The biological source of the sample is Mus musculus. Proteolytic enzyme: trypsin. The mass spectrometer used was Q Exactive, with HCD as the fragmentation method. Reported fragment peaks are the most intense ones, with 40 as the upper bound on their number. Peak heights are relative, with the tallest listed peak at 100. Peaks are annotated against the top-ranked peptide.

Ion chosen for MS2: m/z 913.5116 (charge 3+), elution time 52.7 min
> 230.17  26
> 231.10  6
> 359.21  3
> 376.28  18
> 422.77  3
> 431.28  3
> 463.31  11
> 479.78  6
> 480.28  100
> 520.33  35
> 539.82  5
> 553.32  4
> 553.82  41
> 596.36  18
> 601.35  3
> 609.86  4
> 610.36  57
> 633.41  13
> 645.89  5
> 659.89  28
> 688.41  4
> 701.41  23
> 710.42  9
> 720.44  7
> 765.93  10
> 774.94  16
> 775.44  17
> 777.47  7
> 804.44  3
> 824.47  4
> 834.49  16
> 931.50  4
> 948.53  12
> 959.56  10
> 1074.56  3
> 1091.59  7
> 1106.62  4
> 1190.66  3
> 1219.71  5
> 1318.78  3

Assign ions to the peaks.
[(230.17, "intact tag"), (231.10, "TE internal"), (359.21, "b1"), (376.28, "y1"), (422.77, "b4^2"), (463.31, "y2"), (480.28, "b5^2"), (520.33, "y3"), (553.82, "b6^2"), (601.35, "b7-H2O^2"), (610.36, "b7^2"), (633.41, "y4"), (659.89, "b8^2"), (701.41, "b9-H2O^2"), (710.42, "b9^2"), (720.44, "y5"), (765.93, "b10-H2O^2"), (774.94, "b10^2"), (775.44, "b10^2 13C"), (777.47, "y6"), (824.47, "b11^2"), (834.49, "y7"), (931.50, "y8-NH3"), (948.53, "y8"), (959.56, "b5"), (1074.56, "y9-NH3"), (1091.59, "y9"), (1106.62, "b6"), (1190.66, "y10"), (1219.71, "b7"), (1318.78, "b8")]

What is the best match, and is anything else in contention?
[TMT6plex]-EK[TMT6plex]GADFLVTEVE[Methyl]NGGSLGSK[TMT6plex] (fairly high, 90%)

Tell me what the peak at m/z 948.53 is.
m/z 948.53 is labelled y8, which refers to the last 8 residues (NGGSLGSK), charge 1+.

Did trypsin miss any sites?
The missed-cleavage count is 1, with no cut after K2.

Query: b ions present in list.
b1, b4, b5, b6, b7, b8, b9, b10 and b11.

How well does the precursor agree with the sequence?
Taking 913.5108 as the calculated m/z, the error equals +0.8 ppm.